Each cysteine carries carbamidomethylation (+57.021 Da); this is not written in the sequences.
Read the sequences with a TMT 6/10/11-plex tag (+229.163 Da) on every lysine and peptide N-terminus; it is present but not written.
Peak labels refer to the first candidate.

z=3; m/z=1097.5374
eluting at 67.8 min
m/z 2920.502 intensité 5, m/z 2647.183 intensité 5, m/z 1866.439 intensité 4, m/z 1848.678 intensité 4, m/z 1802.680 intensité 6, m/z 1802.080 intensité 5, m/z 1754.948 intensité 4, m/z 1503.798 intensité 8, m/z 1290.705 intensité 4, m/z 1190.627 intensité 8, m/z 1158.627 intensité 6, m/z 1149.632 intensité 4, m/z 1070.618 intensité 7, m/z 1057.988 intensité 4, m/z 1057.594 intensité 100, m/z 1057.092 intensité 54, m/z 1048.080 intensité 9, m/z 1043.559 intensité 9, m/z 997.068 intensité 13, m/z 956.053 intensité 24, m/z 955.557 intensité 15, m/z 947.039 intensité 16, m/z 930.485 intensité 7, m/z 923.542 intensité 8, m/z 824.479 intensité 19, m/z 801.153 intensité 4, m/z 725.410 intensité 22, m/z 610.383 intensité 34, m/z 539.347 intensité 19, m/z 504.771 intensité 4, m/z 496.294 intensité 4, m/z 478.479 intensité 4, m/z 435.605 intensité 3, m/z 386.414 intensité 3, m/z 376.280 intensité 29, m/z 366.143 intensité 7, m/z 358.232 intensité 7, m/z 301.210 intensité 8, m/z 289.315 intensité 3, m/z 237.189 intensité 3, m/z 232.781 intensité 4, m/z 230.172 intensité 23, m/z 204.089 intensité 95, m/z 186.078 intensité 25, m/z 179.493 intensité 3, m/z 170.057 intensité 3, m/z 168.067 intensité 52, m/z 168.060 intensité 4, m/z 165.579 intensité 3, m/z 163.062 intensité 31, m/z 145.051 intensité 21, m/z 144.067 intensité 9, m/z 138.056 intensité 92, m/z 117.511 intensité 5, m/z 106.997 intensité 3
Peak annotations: 138.056 is HexNAc fragment, 144.067 is HexNAc fragment, 168.067 is HexNAc-2H2O, 186.078 is HexNAc-H2O, 204.089 is HexNAc, 230.172 is tag ion, 301.210 is b1, 358.232 is b2, 366.143 is HexHexNAc, 376.280 is y1, 539.347 is y2, 610.383 is y3, 725.410 is y4, 824.479 is y5, 923.542 is y6, 955.557 is Y0^2+, 956.053 is Y0^2+ iso1, 1057.092 is Y1^2+, 1057.594 is Y1^2+ iso1, 1070.618 is y7, 1158.627 is Y2^2+
Sequence: AGPNGTLFVVDAYK plus an N-glycan near 1379 Da; its composition is open, taking the precursor as the M+2 isotope peak (confidence 90%)

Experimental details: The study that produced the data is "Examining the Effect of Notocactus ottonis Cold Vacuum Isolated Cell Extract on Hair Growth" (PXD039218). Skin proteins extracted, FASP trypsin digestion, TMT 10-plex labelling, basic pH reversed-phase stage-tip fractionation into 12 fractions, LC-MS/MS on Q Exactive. The proteins had been digested by trypsin. Acquired on Q Exactive with HCD.